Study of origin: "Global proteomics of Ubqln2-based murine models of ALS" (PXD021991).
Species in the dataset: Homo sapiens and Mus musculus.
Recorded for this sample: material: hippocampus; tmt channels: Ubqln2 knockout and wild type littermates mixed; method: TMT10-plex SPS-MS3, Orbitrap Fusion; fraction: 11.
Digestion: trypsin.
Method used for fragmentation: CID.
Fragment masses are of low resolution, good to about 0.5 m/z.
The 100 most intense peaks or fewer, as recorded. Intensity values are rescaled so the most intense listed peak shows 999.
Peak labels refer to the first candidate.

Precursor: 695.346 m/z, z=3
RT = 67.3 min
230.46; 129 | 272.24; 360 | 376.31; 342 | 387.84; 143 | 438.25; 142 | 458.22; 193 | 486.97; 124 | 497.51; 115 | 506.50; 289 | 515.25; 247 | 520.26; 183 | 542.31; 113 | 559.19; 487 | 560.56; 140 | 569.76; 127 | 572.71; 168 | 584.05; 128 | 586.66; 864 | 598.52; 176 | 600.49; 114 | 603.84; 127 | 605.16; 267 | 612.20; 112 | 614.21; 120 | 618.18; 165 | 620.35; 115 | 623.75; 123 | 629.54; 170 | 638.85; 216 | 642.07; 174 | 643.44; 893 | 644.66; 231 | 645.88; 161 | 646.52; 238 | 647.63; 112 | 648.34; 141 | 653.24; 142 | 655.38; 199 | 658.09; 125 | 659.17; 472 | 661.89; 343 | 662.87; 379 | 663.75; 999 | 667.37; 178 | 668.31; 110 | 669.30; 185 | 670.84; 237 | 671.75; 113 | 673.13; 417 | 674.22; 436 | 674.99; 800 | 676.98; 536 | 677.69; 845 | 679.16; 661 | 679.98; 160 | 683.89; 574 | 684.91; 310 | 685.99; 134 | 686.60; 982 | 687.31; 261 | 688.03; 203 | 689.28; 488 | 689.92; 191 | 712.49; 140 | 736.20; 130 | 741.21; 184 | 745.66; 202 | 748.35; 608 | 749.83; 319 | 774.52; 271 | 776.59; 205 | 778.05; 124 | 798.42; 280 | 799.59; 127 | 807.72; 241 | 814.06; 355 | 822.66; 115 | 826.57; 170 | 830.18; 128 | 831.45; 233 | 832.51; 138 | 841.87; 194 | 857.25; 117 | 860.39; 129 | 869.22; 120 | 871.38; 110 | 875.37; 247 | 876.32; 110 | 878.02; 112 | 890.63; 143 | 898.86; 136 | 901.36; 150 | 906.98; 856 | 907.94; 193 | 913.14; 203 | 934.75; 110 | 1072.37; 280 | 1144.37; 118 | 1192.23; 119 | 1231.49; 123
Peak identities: y2 (272.24) | y4 (458.22) | y7 (798.42) | y9 (1072.37) | b3 (515.25) | b6 (875.37) | b8++ (586.66) | b11++ (749.83) | b12++ (814.06) | b14++ (906.98) | precursor-H2O+++ (689.28) | y7 isotope (799.59) | b6 isotope (876.32)
Putative peptide: [+229.1629]-EGVC[+57.0215]VTHC[+57.0215]NVLQGEPR (0.98)
PTMs: a TMT 6/10/11-plex tag on the N-terminus, carbamidomethylation on C4 and carbamidomethylation on C8
Explained intensity: 18%
Source protein: Receptor tyrosine-protein kinase erbB-3 (Erbb3, Q61526)
Protein positions: 526-541
Observed mass: 2083.016 Da
Residues whose order the peaks leave open: E1-V3, C4-T6, V10-L11, G13-E14, P15-R16